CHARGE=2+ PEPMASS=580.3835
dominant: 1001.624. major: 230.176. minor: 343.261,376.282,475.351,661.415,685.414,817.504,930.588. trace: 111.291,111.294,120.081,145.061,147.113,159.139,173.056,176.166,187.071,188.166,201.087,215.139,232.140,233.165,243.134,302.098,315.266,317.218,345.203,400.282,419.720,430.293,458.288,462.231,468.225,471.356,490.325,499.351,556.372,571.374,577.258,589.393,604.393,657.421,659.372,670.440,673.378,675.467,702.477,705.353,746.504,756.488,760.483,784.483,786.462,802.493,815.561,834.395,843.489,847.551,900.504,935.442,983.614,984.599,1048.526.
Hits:
* [+229.1629]-LGVGEVK[+229.1629] | confident
Molecular formula: C47[13C]8H96N10[15N]2O14
Monoisotopic mass: 1158.7378 Da
Mass error: +12.6 ppm
Bond coverage: 6 of 6
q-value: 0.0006
Protein's organism: Escherichia coli
Labelled peaks:
315.266	a1+
343.261	b1+
376.282	y1+
400.282	b2+
471.356	a3+
475.351	y2+
499.351	b3+
556.372	b4+
571.374	precursor-H2O++
604.393	y3+
657.421	a5+
661.415	y4+
685.414	b5+
756.488	a6+
760.483	y5+
784.483	b6+
817.504	y6+

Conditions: The sample was sourced from Escherichia coli. The sample: strain: DH5-alpha; material: cell lysate digest; medium: LB broth. Proteolysis was carried out with trypsin. MS instrument: Orbitrap Fusion | fragmentation: HCD.